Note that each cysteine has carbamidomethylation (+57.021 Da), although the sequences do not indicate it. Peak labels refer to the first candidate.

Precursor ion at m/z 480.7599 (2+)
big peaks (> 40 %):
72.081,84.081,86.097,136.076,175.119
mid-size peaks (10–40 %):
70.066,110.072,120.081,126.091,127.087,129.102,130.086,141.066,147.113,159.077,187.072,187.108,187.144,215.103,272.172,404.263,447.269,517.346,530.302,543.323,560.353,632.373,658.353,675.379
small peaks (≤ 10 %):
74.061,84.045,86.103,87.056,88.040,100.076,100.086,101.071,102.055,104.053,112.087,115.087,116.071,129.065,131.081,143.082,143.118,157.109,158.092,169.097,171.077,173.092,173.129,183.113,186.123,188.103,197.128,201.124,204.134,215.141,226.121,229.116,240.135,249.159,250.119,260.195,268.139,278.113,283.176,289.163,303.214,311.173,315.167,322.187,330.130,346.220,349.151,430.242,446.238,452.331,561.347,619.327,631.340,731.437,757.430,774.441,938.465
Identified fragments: 72.081 V immonium; 74.061 T immonium; 86.097 L/I immonium; 88.040 D immonium; 112.087 R-NH3 immonium; 157.109 y1-H2O; 158.092 y1-NH3; 159.077 a2; 175.119 y1; 187.072 b2; 330.130 internal DVD; 346.220 y2; 430.242 y3-NH3; 447.269 y3; 543.323 y4-NH3; 560.353 y4; 658.353 y5-NH3; 675.379 y5; 774.441 y6
Candidate: ADVDLTK[Carbamyl]R
Reliability: good, 90%
Calculated monoisotopic mass: 959.5036 Da | Mass error: +1.7 ppm | Bonds covered: 6 of 7 | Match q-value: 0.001 | Source protein: Small ribosomal subunit protein uS13 (DPMN_152535, A0A9D4FJ26) | Protein positions: 48-55 | Organism: Dreissena polymorpha | Order not fixed by the main ion series: A1-D2

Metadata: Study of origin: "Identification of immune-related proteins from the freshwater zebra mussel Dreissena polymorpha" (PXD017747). The sample material stems from Dreissena polymorpha. Digestion: trypsin. The experiment used Q Exactive HF as its mass spectrometer.